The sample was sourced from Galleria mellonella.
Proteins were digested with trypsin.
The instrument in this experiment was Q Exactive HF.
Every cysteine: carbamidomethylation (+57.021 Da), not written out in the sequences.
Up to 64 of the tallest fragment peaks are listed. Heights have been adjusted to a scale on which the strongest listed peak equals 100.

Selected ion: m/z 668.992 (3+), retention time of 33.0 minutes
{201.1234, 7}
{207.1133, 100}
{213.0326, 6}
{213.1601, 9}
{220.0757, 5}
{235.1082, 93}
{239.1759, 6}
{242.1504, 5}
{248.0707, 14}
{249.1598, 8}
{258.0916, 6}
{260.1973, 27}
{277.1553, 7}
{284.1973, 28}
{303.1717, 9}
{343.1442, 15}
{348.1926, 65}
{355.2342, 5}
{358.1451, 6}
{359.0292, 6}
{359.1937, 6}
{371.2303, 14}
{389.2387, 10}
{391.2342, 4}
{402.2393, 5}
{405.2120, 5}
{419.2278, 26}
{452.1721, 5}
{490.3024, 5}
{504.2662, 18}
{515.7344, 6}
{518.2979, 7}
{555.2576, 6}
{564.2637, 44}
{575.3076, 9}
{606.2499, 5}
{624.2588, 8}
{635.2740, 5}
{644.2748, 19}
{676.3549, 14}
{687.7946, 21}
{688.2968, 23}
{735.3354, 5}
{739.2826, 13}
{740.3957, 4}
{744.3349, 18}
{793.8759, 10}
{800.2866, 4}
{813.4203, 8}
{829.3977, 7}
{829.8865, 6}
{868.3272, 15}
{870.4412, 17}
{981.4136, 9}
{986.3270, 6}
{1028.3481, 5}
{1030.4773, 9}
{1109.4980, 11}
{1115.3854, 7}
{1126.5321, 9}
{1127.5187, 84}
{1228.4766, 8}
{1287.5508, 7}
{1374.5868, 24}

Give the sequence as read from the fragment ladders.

Precursor neutral mass is 2003.954 Da (m/z 668.992, charge state 3+).

y ladder from the C-terminus, baseline water + proton = 19.018:
y2 260.1973: +241.1795 = possibly K + L/I
y3 389.2387: +129.0414 = E
y4 504.2662: +115.0275 = perhaps D
y5 575.3076: +71.0414 = A
y6 676.3549: +101.0473 = T
y7 813.4203: +137.0654 = H
y8 870.4412: +57.0209 = G
y9 1030.4773: +160.0361 = C(+57.02)
y10 1127.5187: +97.0414 = P
y11 1287.5508: +160.0321 = C(+57.02)
y12 1374.5868: +87.0360 = S
Gap from the last y ion to MH+: 630.37 = an unresolved gap

The b ladder begins at 1.007 (a proton) and is read from the N-terminus:
b2 235.1082: +234.1009 = possibly A + Y, or F + S, or H + P
b3 348.1926: +113.0844 = L/I
b4 419.2278: +71.0352 = A
b5 518.2979: +99.0701 = V

Between the cleavages of b 518.2979 and y 1374.5868, by the precursor mass: 113.08 = L/I

That gives {234.1009}LAVLSCPCGHTA{115.0275}E{241.1795}; these steps do not settle the rest. L = Leu or Ile.

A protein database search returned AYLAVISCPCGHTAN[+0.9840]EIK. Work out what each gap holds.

The gap of 234.1009 is AY, calculated 234.100.
The gap of 115.0275 is N[+0.9840], calculated 115.027.
The gap of 241.1795 is IK, calculated 241.179.
Calculated mass 2003.944 Da; observed 2003.954 Da.

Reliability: 0.99
Annotation:
- IS internal, 201.1234
- a2, 207.1133
- VI internal, 213.1601
- SC-CO internal, 220.0757
- b2, 235.1082
- SC internal, 248.0707
- YL-CO internal, 249.1598
- CP internal, 258.0916
- y2, 260.1973
- YL internal, 277.1553
- LAV internal, 284.1973
- b3, 348.1926
- y3-H2O, 371.2303
- y3, 389.2387
- a4, 391.2342
- b4, 419.2278
- PCGH internal, 452.1721
- a5, 490.3024
- y4, 504.2662
- y9²⁺, 515.7344
- b5, 518.2979
- y10-H2O²⁺, 555.2576
- y10²⁺, 564.2637
- y5, 575.3076
- PCGHTA internal, 624.2588
- y11-H2O²⁺, 635.2740
- y11²⁺, 644.2748
- y6, 676.3549
- y12²⁺, 687.7946
- y12²⁺ isotope, 688.2968
- y13-H2O²⁺, 735.3354
- y13²⁺, 744.3349
- y14²⁺, 793.8759
- y7, 813.4203
- y15²⁺, 829.3977
- y8, 870.4412
- y9, 1030.4773
- y10-H2O, 1109.4980
- y10, 1127.5187
- y11, 1287.5508
- y12, 1374.5868